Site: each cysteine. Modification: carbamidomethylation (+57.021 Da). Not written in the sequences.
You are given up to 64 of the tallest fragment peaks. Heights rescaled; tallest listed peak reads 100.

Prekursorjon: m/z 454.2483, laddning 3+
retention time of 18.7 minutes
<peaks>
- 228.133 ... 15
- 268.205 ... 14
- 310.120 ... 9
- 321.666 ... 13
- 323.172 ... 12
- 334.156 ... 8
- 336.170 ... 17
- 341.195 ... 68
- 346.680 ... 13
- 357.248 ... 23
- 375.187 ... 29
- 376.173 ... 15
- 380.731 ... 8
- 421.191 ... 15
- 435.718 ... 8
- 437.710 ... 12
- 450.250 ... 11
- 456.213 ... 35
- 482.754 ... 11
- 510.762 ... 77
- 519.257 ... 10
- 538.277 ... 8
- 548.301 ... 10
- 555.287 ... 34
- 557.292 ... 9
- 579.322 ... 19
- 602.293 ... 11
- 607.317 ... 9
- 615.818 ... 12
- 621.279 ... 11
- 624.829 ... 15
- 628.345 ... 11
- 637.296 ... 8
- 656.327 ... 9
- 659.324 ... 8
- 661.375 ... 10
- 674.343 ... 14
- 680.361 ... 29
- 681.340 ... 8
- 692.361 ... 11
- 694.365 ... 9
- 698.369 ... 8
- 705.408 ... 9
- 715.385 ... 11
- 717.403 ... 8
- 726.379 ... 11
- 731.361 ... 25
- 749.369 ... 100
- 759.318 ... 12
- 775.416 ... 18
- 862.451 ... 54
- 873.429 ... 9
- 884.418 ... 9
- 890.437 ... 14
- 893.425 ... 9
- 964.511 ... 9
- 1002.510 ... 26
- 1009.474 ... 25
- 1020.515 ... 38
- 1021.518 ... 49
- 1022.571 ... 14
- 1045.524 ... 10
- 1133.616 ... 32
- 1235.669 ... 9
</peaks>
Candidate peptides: {"LNIGTIGHVDHGK": "99%"}
Modifications: none | Precursor mass error: -2.1 ppm | Intensity explained: 49% | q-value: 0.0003 | Termini: one end was not made by the enzyme
Peak assignments:
b2 228.133
y3 341.195
y6^2 346.680
y7^2 375.187
y4 456.213
y10^2 510.762
y5 555.287
y12-NH3^2 615.818
y6-H2O 674.343
y6 692.361
y7-H2O 731.361
y7 749.369
y8 862.451
y10-H2O 1002.510
y10 1020.515
y11 1133.616

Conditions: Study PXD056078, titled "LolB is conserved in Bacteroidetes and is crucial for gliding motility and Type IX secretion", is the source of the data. Origin (species): Flavobacterium johnsoniae. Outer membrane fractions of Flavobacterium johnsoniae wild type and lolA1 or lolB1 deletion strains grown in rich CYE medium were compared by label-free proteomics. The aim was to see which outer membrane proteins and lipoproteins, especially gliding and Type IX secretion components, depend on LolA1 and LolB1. Enzyme used for proteolysis: trypsin. Instrument | timsTOF Pro.